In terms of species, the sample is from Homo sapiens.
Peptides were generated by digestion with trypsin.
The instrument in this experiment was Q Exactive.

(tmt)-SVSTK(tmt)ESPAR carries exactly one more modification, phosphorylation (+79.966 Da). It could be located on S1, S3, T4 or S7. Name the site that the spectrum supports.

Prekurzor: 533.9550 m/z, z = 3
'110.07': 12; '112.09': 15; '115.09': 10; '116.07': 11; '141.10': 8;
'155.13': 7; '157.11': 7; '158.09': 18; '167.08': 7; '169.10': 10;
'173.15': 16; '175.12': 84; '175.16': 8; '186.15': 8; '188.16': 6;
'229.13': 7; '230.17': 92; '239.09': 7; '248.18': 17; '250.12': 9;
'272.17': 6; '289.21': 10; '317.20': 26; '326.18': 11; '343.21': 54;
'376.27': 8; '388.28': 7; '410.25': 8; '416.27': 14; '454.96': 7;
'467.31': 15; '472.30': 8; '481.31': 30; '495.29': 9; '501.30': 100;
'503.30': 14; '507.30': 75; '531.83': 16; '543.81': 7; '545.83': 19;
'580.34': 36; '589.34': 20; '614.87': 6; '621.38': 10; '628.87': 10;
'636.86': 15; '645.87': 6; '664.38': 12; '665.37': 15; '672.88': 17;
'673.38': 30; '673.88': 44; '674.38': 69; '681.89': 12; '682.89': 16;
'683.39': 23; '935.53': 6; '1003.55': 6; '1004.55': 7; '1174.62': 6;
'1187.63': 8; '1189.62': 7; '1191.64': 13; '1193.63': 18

b5++ at 481.31 and b6++ at 545.83 will fit S7 but will not fit T4. The assignment to S7 agrees with b5++ at 481.31, b3 at 503.30 and b6++ at 545.83, while the assignment to S3 does not. With the modification on S7 there is a fit to b1 at 317.20, b5++ at 481.31 and b6++ at 545.83; with it on S1 there is not. Site = S7; peptide = (tmt)-SVSTK(tmt)ES(ph)PAR.

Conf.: 99%
Fragment ions: 112.09 imm. R-NH3, 157.11 y1-H2O, 158.09 y1-NH3, 175.12 y1, 229.13 y2-NH3, 230.17 whole tag, 289.21 a1, 317.20 b1, 326.18 y3-NH3, 343.21 y3, 388.28 a2, 416.27 b2, 472.30 b5-H2O++, 481.31 b5++, 501.30 parent-H3PO4+++, 503.30 b3, 543.81 y8-H3PO4++, 545.83 b6++, 580.34 b7-H3PO4++, 628.87 b8-H3PO4++, 664.38 b9-H3PO4++